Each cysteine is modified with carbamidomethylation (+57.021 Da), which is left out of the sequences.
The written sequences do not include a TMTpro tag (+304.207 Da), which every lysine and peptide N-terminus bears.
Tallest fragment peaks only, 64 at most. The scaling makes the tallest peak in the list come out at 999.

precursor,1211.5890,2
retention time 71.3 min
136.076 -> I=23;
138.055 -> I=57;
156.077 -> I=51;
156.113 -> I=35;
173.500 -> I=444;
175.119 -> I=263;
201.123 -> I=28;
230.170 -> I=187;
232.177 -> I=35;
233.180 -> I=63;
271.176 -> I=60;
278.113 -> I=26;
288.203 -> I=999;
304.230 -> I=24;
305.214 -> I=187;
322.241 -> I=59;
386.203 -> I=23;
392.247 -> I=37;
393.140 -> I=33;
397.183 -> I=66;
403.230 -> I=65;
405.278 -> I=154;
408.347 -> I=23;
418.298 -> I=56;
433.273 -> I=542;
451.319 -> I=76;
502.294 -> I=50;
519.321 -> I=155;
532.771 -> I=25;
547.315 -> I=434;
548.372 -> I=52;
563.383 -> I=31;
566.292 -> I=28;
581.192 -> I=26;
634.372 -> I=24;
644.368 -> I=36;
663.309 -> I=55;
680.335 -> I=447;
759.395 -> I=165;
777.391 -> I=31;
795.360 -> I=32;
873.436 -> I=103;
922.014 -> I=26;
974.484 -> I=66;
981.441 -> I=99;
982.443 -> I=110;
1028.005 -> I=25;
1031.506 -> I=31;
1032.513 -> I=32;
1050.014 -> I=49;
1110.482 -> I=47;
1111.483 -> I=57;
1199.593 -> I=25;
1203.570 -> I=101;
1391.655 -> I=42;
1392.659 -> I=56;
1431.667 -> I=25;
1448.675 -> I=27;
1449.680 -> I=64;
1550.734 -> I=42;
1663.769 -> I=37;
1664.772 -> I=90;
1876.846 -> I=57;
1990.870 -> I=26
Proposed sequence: QNPDNTGPALEWDNYDLR
Match confidence: probable, 90%
Alternatives: none in contention
Modifications: only the fixed ones
Calculated mass: 2421.1522 Da
Precursor error: +4.7 ppm
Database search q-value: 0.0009
Species: Rattus norvegicus
Neutral mass: 2421.163 Da
Annotated peaks: 136.076 Y immonium; 175.119 y1; 271.176 y2-NH3; 278.113 NY internal; 288.203 y2; 305.214 tag ion; 386.203 y3-NH3; 393.140 DNY internal; 403.230 y3; 405.278 a1; 433.273 b1; 519.321 a2; 547.315 b2; 566.292 y4; 644.368 b3; 663.309 y5-NH3; 680.335 y5; 759.395 b4; 795.360 y6; 873.436 b5; 974.484 b6; 981.441 y7; 982.443 y7 M+1; 1031.506 b7; 1032.513 b7 M+1; 1110.482 y8; 1111.483 y8 M+1; 1199.593 b9; 1391.655 y11; 1392.659 y11 M+1; 1448.675 y12; 1663.769 y14

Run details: The origin of the sample is Rattus norvegicus. Recorded for this sample: material: whole brain. Digestion of the proteins employed trypsin. The instrument in this experiment was Orbitrap Fusion; ions were fragmented by HCD.